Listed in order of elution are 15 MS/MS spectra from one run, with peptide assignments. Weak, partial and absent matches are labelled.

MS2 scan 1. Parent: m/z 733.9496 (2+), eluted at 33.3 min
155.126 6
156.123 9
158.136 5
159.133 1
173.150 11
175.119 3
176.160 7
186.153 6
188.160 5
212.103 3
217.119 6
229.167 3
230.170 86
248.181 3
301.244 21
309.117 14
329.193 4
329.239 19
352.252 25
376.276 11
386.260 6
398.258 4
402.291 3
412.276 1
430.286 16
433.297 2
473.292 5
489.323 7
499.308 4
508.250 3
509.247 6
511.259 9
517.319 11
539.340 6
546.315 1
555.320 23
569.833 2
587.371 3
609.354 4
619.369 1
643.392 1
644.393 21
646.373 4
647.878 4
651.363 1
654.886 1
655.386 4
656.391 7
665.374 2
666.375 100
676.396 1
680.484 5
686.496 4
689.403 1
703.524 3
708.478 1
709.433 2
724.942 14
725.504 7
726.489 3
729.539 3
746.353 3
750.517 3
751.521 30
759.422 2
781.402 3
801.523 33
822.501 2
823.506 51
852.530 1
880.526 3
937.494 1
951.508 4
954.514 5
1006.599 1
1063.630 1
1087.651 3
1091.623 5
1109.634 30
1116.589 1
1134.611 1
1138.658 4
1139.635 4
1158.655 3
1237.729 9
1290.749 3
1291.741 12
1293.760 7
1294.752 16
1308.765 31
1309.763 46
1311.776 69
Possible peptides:
* (tmt)-VK(tmt)DGPGGK(tmt) with a sodium ion in place of a proton (+21.982 Da) (unlocalised) - very likely, 90%
Protein match: Sterol carrier protein 2 (Scp2, P32020)
Taxon: Mus musculus
Measured neutral mass: 1465.885 Da
Annotation: {"230.170": "cleaved tag", "823.506": "b3+", "301.244": "a1+", "644.393": "y5+", "329.239": "b1+", "724.942": "p-H2O++", "376.276": "y1+", "473.292": "y3-NH3+", "1091.623": "b7+", "1138.658": "y7+", "686.496": "b2+", "587.371": "y4+", "781.402": "y6+", "880.526": "b4+", "433.297": "y2+", "569.833": "y7++", "546.315": "b7++", "852.530": "a4+", "1063.630": "a7+"}

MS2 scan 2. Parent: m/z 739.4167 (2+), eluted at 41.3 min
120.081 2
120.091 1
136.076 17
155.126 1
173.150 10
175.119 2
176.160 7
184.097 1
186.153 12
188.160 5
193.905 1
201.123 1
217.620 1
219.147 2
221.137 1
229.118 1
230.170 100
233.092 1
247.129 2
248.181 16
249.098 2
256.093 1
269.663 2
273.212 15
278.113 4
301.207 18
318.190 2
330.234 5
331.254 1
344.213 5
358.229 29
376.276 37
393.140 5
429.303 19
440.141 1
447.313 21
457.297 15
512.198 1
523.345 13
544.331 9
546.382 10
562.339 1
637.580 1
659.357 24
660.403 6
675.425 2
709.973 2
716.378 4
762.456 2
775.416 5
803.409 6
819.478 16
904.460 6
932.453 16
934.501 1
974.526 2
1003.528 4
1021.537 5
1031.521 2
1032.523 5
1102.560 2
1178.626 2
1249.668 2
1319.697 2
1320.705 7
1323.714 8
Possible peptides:
* (tmt)-AGVSDGSEVAK(tmt) - near certain, 99%
Intensity explained: 70%
Backbone bonds with an ion: 10 of 10
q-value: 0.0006
Protein match: Adenosine 5'-monophosphoramidase HINT2 (Hint2, Q9D0S9)
Taxon: Mus musculus
Measured neutral mass: 1476.819 Da
Annotation: {"230.170": "cleaved tag", "376.276": "y1+", "358.229": "b2+", "659.357": "b5+", "447.313": "y2+", "429.303": "a3+", "301.207": "b1+", "819.478": "y6+", "932.453": "b8+", "273.212": "a1+", "457.297": "b3+", "546.382": "y3+", "544.331": "b4+", "904.460": "a8+", "803.409": "b7+", "1021.537": "y8+", "330.234": "a2+", "775.416": "a7+", "716.378": "b6+", "1003.528": "y8-H2O+", "762.456": "y5+", "1102.560": "b10+", "1031.521": "b9+", "675.425": "y4+", "934.501": "y7+", "201.123": "internal EV-CO", "229.118": "internal EV"}

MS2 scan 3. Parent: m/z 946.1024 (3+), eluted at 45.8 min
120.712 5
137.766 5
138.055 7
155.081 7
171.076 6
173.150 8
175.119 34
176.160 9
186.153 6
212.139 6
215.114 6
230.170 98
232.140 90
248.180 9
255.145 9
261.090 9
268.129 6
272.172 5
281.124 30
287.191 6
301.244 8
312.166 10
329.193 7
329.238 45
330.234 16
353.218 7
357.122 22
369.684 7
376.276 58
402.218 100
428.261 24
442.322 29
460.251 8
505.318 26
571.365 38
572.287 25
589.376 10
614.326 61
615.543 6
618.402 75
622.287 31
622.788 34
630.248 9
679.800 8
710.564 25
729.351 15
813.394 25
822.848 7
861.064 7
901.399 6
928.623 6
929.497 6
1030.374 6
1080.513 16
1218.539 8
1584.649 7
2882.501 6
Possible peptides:
* (tmt)-GDP(ox)GPSGPP(ox)GIP(ox)GDDGERGDDGEVGPR - likely, 70%
Measured neutral mass: 2835.285 Da
Annotation: {"402.218": "b2+", "230.170": "cleaved tag", "614.326": "y6+", "175.119": "y1+", "622.788": "y12++ M+1", "622.287": "y12++", "572.287": "b4+", "813.394": "b7+", "428.261": "y4+", "1080.513": "b10+", "729.351": "y7+", "312.166": "y3-NH3+", "255.145": "y2-NH3+", "679.800": "y13++", "329.193": "y3+", "268.129": "internal P(ox)GP", "901.399": "y9+", "287.191": "b1+", "272.172": "y2+"}

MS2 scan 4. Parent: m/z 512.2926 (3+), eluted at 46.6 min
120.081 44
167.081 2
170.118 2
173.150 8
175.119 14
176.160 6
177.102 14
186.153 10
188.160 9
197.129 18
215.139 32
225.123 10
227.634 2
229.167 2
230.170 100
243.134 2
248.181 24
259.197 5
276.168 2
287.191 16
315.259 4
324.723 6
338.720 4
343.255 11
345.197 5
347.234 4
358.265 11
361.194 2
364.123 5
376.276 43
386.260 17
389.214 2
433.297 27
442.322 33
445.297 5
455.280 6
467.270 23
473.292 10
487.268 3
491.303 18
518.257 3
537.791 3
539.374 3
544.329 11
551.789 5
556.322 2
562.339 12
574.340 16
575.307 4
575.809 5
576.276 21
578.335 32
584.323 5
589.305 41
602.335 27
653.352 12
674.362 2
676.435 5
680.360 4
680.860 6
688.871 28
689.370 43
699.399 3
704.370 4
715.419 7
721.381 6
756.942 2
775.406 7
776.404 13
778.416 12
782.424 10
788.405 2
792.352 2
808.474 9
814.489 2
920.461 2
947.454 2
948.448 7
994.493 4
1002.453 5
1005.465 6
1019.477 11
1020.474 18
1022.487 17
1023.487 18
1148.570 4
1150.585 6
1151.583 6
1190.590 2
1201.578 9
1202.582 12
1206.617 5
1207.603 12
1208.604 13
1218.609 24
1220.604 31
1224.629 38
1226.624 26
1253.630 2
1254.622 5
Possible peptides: unassigned
Measured neutral mass: 1533.856 Da

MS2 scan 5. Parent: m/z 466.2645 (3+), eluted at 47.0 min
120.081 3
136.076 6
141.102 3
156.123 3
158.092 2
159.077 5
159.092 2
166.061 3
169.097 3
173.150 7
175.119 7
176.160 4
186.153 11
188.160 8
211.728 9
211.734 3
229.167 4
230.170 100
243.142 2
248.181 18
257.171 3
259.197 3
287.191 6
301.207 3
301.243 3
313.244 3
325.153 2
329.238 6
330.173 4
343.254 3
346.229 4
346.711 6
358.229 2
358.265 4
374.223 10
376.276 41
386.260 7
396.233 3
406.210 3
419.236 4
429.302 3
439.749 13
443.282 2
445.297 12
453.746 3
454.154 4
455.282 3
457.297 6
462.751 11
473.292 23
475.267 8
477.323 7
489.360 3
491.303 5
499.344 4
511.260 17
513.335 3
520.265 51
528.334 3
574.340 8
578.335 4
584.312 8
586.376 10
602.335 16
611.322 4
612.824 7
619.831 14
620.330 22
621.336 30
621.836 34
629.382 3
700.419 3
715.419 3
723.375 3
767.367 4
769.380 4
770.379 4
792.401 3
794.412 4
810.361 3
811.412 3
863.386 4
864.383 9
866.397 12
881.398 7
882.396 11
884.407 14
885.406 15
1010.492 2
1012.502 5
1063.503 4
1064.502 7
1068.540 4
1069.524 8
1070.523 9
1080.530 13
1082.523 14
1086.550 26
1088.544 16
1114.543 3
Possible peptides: no confident match
Measured neutral mass: 1395.772 Da

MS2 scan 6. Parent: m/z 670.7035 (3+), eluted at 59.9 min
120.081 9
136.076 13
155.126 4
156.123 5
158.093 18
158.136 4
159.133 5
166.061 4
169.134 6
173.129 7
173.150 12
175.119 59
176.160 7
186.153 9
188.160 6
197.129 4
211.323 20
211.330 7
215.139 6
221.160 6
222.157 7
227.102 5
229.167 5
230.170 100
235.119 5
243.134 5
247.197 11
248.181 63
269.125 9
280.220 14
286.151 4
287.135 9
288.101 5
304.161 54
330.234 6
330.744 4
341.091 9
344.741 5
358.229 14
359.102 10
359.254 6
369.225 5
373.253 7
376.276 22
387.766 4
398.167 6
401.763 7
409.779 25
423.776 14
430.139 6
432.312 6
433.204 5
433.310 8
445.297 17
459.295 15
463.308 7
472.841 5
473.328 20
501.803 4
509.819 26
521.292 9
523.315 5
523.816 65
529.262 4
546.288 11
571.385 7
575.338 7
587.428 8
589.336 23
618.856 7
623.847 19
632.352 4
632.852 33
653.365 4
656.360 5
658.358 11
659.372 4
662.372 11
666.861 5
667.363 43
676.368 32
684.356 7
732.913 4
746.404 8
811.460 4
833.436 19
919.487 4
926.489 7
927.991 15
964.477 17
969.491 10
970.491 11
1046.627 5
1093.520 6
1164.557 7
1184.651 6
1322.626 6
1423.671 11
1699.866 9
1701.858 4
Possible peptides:
* (tmt)-K(tmt)TGTAEMSSILEER - near certain, 99%
Intensity explained: 50%
Backbone bonds with an ion: 13 of 13
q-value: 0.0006
Protein match: ATP synthase F(1) complex subunit alpha, mitochondrial (Atp5f1a, Q03265)
Taxon: Mus musculus
Measured neutral mass: 2009.089 Da
Annotation: {"230.170": "cleaved tag", "523.816": "b6++", "175.119": "y1+", "304.161": "y2+", "667.363": "b9-H2O++", "632.852": "b8++", "676.368": "b9++", "589.336": "b7++", "833.436": "y7+", "623.847": "b8-H2O++", "158.093": "y1-NH3+", "964.477": "y8+", "459.295": "b5++", "423.776": "b4++", "1423.671": "y13+", "546.288": "y4+", "287.135": "y2-NH3+", "587.428": "b1+", "746.404": "y6+", "373.253": "b3++", "1164.557": "y10+", "1322.626": "y12+", "1093.520": "y9+", "215.139": "internal LE-CO", "243.134": "internal LE", "344.741": "b2++", "1046.627": "b6+", "433.204": "y3+", "659.372": "y5+", "732.913": "b10++", "286.151": "y2-H2O+", "529.262": "y4-NH3+"}

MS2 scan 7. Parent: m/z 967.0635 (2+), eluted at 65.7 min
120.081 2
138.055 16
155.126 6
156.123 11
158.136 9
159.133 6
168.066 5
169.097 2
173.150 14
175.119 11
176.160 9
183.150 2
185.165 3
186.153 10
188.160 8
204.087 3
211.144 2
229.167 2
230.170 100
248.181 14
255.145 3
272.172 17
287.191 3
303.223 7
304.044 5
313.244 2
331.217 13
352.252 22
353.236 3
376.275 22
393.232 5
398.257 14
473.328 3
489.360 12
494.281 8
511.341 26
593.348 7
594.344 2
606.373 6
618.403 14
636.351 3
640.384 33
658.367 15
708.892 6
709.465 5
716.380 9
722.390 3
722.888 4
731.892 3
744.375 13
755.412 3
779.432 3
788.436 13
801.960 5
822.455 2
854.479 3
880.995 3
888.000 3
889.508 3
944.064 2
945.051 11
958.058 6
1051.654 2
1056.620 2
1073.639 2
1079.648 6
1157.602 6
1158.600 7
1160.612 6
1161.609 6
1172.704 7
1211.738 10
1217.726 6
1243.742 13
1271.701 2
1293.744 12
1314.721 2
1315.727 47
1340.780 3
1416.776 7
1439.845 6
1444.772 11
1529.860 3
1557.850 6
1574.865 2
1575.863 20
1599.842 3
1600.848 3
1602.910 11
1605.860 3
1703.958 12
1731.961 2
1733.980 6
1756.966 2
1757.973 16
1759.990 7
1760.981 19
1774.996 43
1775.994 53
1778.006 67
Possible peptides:
* (tmt)-TYVEK(tmt)VDELK(tmt) plus a sodium ion in place of a proton (+21.982 Da), site not determined - very likely, 90%
Protein match: Acyl-CoA-binding protein (Dbi, P31786)
Taxon: Mus musculus
Measured neutral mass: 1932.112 Da
Annotation: {"230.170": "cleaved tag", "1315.727": "b7+", "376.275": "y1+", "658.367": "b7++", "618.403": "y3+", "331.217": "b1+", "489.360": "y2+", "1444.772": "b8+", "1602.910": "y9+", "1211.738": "y6+", "494.281": "b2+", "303.223": "a1+", "1416.776": "a8+", "593.348": "b3+", "958.058": "p-H2O++", "1079.648": "b5+", "1557.850": "b9+", "606.373": "y6++", "1439.845": "y8+", "801.960": "y9++", "722.888": "b8++", "755.412": "y4+", "722.390": "b4+", "854.479": "y5+", "1529.860": "a9+", "1340.780": "y7+", "779.432": "b9++", "1051.654": "a5+", "594.344": "internal K(tmt)VD(na)"}

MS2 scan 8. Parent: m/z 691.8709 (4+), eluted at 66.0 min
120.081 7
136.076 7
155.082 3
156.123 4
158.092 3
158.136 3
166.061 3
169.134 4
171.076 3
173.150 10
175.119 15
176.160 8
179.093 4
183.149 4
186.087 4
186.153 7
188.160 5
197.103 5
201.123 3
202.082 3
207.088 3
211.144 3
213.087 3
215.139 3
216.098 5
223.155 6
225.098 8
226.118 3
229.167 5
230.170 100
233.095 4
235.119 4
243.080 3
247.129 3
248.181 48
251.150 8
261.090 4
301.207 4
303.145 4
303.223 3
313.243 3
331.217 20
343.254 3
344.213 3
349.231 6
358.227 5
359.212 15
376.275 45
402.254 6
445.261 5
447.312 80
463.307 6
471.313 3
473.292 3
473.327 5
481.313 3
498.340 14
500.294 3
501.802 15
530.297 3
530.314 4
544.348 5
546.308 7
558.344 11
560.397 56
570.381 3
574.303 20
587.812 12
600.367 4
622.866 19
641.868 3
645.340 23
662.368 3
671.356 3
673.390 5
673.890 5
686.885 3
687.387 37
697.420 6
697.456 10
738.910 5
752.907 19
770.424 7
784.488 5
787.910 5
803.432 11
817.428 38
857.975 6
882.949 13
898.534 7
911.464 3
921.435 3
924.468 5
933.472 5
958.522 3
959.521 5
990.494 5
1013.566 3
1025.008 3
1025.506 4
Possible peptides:
* (tmt)-TAQDK(tmt)IEEMEMTNSHLAK(tmt) selected as M+1 - near certain, 99%
Intensity explained: 61%
Backbone bonds with an ion: 17 of 17
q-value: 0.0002
Protein match: Leucine-rich repeat flightless-interacting protein 2 (Lrrfip2, Q91WK0)
Taxon: Mus musculus
Measured neutral mass: 2763.454 Da (M+1 peak)
Annotation: {"230.170": "cleaved tag", "447.312": "y2+", "560.397": "y3+", "376.275": "y1+", "817.428": "b10++", "687.387": "b8++", "645.340": "b4+", "331.217": "b1+", "622.866": "b7++", "752.907": "b9++", "501.802": "b5++", "882.949": "b11++", "558.344": "b6++", "697.456": "y4+", "225.098": "internal SH", "251.150": "internal HL", "898.534": "y6+", "223.155": "internal HL-CO", "402.254": "b2+", "349.231": "y4++", "990.494": "b13++", "216.098": "internal TN", "197.103": "internal SH-CO", "784.488": "y5+", "933.472": "b12++", "924.468": "b12-H2O++", "233.095": "internal MT", "261.090": "internal EM", "1025.506": "b14-NH3++", "530.314": "b3+", "243.080": "internal EM-H2O", "202.082": "internal NS", "207.088": "internal SH-H2O", "473.292": "internal DK(tmt)", "500.294": "y7++", "303.223": "a1+", "1025.008": "b14-H2O++"}

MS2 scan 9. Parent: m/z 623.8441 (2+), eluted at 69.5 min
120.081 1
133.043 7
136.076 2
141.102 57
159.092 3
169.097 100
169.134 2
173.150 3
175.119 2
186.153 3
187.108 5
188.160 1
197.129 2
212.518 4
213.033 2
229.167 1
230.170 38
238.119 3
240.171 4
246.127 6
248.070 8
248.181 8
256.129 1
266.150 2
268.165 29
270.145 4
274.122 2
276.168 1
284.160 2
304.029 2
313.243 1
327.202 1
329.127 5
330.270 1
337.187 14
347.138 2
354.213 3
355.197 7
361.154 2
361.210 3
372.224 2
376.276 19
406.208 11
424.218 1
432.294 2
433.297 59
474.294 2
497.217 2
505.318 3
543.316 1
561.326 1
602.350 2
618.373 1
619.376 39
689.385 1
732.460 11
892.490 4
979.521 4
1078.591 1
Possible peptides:
* PAVSK(tmt)GDGMR - long shot, 35%
Measured neutral mass: 1245.674 Da
Annotation: {"169.097": "b2+", "141.102": "a2+", "230.170": "cleaved tag", "268.165": "b3+", "337.187": "b4-H2O+", "355.197": "b4+", "187.108": "internal VS", "979.521": "y7+", "240.171": "a3+", "892.490": "y6+", "175.119": "y1+", "327.202": "a4+", "1078.591": "y8+"}

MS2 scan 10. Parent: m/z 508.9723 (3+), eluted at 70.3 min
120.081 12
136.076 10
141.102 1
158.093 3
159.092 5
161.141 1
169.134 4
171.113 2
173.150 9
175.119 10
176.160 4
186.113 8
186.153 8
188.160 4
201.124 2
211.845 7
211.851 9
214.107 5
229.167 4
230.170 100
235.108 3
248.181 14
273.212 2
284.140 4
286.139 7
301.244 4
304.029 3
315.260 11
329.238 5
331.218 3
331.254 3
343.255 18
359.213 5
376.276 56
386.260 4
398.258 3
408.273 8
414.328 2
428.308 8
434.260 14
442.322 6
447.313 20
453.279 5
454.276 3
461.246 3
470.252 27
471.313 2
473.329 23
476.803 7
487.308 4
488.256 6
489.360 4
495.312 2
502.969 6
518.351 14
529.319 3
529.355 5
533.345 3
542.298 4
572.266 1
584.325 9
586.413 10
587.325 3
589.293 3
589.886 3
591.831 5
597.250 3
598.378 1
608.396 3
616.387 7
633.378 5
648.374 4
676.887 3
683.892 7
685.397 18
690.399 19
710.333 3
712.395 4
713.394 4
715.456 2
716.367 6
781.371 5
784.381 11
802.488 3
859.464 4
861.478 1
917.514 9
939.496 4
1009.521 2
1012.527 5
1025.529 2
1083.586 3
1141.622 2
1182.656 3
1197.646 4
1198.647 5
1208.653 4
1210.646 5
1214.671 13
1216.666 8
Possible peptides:
* (tmt)-LVSSVSDLPK(tmt) and a sodium ion in place of a proton (+21.982 Da), position not fixed by the fragments - very likely, 90%
Protein match: Hydroxymethylglutaryl-CoA synthase, mitochondrial (Hmgcs2, P54869)
Taxon: Mus musculus
Measured neutral mass: 1523.895 Da
Annotation: {"230.170": "cleaved tag", "376.276": "y1+", "473.329": "y2+", "343.255": "b1+", "315.260": "a1+", "586.413": "y3+", "616.387": "b4+", "442.322": "b2+", "502.969": "p-H2O+++", "529.355": "b3+", "591.831": "y9++", "939.496": "b7+", "542.298": "y8++", "1083.586": "y8+", "802.488": "b6+", "1182.656": "y9+", "414.328": "a2+", "715.456": "b5+", "598.378": "b4-H2O+"}

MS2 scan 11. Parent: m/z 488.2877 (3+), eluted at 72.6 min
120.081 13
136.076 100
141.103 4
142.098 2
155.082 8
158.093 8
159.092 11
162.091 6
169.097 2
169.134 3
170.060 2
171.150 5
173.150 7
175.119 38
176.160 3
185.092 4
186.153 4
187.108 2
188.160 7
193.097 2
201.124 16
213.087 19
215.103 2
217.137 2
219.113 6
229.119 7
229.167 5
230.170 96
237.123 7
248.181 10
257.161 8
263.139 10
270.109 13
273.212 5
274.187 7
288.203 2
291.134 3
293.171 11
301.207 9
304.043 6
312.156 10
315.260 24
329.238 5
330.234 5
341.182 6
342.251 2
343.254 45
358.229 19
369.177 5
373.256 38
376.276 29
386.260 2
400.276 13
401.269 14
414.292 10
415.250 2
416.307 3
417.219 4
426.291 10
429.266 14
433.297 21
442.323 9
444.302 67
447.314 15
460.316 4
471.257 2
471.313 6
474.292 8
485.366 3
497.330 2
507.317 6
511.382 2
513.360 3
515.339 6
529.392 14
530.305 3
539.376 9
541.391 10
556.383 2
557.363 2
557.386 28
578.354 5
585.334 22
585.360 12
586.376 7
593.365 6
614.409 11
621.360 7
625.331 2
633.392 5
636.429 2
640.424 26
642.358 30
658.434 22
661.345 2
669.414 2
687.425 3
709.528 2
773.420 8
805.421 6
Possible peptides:
* (tmt)-IATATLMLQNR selected as M+2 - very likely, 90%
Intensity explained: 22%
Backbone bonds with an ion: 9 of 10
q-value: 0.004
Protein match: Cingulin-like protein 1 (Cgnl1, Q6AW69)
Taxon: Mus musculus
Measured neutral mass: 1461.841 Da (M+2 peak)
Annotation: {"230.170": "cleaved tag", "343.254": "b1+", "175.119": "y1+", "315.260": "a1+", "414.292": "b2+", "158.093": "y1-NH3+", "586.376": "b4+", "515.339": "b3+", "417.219": "y3+", "530.305": "y4+", "687.425": "b5+", "497.330": "b3-H2O+", "661.345": "y5+", "669.414": "b5-H2O+"}

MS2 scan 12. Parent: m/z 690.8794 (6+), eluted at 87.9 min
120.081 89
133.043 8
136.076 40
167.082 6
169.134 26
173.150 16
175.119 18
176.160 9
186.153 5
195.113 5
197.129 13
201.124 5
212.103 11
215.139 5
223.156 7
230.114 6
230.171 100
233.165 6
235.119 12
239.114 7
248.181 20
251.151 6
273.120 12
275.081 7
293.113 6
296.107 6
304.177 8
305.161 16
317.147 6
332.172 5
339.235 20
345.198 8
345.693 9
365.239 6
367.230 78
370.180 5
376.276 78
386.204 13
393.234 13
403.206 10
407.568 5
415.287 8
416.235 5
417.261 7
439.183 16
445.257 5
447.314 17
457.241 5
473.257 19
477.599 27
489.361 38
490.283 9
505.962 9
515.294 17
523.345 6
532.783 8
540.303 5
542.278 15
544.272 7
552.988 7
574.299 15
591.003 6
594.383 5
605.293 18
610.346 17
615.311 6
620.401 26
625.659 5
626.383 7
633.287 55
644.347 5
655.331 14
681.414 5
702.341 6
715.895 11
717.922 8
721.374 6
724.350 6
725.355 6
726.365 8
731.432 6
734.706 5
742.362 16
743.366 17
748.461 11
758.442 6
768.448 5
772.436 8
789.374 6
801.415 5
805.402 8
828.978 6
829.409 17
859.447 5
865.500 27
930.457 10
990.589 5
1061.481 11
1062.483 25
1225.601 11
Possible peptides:
* (tmt)-HPPEN(deam)GK(tmt)PNILNC(cam)YVTQFHPPHIEIQMLK(tmt) - very likely, 90%
Intensity explained: 49%
Backbone bonds with an ion: 15 of 28
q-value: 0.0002
Protein match: Beta-2-microglobulin (B2m, P01887)
Taxon: Mus musculus
Measured neutral mass: 4139.233 Da
Annotation: {"230.171": "cleaved tag", "120.081": "imm. F", "367.230": "b1+", "376.276": "y1+", "136.076": "imm. Y", "489.361": "y2+", "477.599": "b9+++", "620.401": "y3+", "339.235": "a1+", "515.294": "b10+++", "610.346": "b7++", "439.183": "internal PPEN(deam)", "574.299": "internal PPHIE", "748.461": "y4+", "715.895": "b9++", "403.206": "b5++", "345.693": "b4++", "772.436": "b10++", "133.043": "imm. C(cam)", "717.922": "y10++", "805.402": "b5+", "552.988": "b11+++", "626.383": "internal GK(tmt)PN", "731.432": "y4-NH3+", "591.003": "b12+++", "828.978": "b11++", "990.589": "y6+", "445.257": "internal PPHI", "644.347": "b13+++", "332.172": "internal HPP"}

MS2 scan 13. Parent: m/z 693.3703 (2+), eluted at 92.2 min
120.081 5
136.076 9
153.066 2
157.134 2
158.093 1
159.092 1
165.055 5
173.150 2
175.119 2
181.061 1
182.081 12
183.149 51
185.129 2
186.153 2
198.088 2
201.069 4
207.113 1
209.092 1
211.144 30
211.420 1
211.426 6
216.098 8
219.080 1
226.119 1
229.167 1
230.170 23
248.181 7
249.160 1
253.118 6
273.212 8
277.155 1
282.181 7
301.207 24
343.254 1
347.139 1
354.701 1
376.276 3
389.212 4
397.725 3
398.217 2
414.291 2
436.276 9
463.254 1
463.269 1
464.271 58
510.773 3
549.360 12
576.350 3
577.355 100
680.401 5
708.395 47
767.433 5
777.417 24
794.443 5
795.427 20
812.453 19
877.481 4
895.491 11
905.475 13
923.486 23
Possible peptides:
* (tmt)-AYLMSQPLAY - near certain, 99%
Intensity explained: 85%
Backbone bonds with an ion: 8 of 9
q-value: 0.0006
Protein match: Betaine--homocysteine S-methyltransferase 1 (Bhmt, O35490)
Taxon: Mus musculus
Measured neutral mass: 1384.726 Da
Annotation: {"577.355": "b3+", "464.271": "b2+", "183.149": "internal PL-CO", "708.395": "b4+", "211.144": "internal PL", "777.417": "b5-H2O+", "301.207": "b1+", "923.486": "b6+", "230.170": "cleaved tag", "795.427": "b5+", "905.475": "b6-H2O+", "549.360": "a3+", "182.081": "y1+", "895.491": "a6+", "436.276": "a2+", "136.076": "imm. Y", "216.098": "internal SQ", "273.212": "a1+", "282.181": "internal PLA", "253.118": "y2+", "680.401": "a4+", "767.433": "a5+", "201.069": "internal MS-H2O", "185.129": "internal LA", "198.088": "internal SQ-H2O", "157.134": "internal LA-CO", "463.254": "y4+", "249.160": "internal YL-CO", "277.155": "internal YL", "347.139": "internal MSQ", "219.080": "internal MS", "226.119": "internal QP"}

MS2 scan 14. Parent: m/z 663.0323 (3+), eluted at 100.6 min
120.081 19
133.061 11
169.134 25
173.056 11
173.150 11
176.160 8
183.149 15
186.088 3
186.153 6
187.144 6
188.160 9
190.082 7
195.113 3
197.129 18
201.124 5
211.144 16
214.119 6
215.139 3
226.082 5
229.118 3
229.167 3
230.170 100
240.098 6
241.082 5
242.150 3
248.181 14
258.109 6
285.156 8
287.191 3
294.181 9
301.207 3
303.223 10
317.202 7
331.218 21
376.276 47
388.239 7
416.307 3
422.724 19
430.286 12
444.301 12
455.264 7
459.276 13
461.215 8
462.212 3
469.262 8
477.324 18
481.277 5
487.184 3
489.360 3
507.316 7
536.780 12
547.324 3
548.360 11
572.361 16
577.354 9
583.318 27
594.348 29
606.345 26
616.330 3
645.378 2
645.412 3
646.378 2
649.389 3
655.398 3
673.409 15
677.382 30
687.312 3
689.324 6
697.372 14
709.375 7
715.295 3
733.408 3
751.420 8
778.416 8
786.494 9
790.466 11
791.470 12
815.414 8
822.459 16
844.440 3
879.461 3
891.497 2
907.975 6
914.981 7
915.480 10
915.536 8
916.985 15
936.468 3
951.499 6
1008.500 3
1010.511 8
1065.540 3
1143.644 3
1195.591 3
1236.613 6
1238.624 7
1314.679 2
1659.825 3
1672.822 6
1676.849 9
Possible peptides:
* (tmt)-TLQTLEIDLDSMK(tmt) with a sodium ion in place of a proton (+21.982 Da); the site is not settled - very likely, 90%
Protein match: Keratin, type I cytoskeletal 18 (Krt18, P05784)
Taxon: Mus musculus
Measured neutral mass: 1986.075 Da
Annotation: {"230.170": "cleaved tag", "376.276": "y1+", "594.348": "y3+", "331.218": "b1+", "422.724": "y5++", "572.361": "b3+", "673.409": "b4+", "444.301": "b2+", "536.780": "y7++", "303.223": "a1+", "786.494": "b5+", "915.536": "b6+", "507.316": "y2+", "416.307": "a2+", "1143.644": "b8+", "844.440": "y5+", "655.398": "b4-H2O+", "645.412": "a4+", "1314.679": "y9+"}

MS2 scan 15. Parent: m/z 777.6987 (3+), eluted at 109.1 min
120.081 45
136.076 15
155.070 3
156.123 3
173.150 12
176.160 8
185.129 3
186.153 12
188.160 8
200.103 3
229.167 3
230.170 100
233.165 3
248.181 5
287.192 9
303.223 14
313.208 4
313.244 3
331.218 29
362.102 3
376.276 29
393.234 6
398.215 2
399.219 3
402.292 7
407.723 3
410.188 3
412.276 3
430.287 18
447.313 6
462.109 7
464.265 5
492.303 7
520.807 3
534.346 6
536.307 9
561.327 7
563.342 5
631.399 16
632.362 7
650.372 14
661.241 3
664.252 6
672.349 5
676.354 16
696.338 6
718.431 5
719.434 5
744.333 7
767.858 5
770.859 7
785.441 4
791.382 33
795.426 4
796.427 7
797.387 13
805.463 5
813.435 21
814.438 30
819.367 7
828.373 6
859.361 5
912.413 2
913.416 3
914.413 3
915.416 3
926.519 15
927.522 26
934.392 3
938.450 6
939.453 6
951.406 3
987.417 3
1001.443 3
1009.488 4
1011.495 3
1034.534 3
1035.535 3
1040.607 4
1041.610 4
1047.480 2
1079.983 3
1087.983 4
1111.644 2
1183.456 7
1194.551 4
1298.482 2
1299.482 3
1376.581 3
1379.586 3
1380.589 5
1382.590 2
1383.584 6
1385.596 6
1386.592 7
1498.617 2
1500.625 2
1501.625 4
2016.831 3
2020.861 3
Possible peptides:
* (tmt)-TVMDDFAQFLDTC(cam)C(cam)K(tmt) with a sodium ion in place of a proton (+21.982 Da); the site is not settled - very likely, 90%
Protein match: Albumin (Alb, P07724)
Taxon: Mus musculus
Measured neutral mass: 2330.074 Da
Annotation: {"230.170": "cleaved tag", "120.081": "imm. F", "791.382": "b5+", "331.218": "b1+", "376.276": "y1+", "430.287": "b2+", "676.354": "b4+", "303.223": "a1+", "797.387": "y4+", "536.307": "y2+", "402.292": "a2+", "819.367": "y11-H2O++", "770.859": "y10++", "561.327": "b3+", "828.373": "y11++", "939.453": "b6+ M+1", "938.450": "b6+", "696.338": "y3+", "1009.488": "b7+", "1194.551": "y7+", "934.392": "y5+", "412.276": "b2-H2O+", "951.406": "y13++", "362.102": "internal MDD", "1047.480": "y6+"}

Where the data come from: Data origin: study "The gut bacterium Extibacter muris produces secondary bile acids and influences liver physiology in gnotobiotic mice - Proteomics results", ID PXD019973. The sample was taken from Mus musculus. Conditions of this sample: material: liver. The peptides result from digestion with trypsin. Which instrument? Q Exactive HF.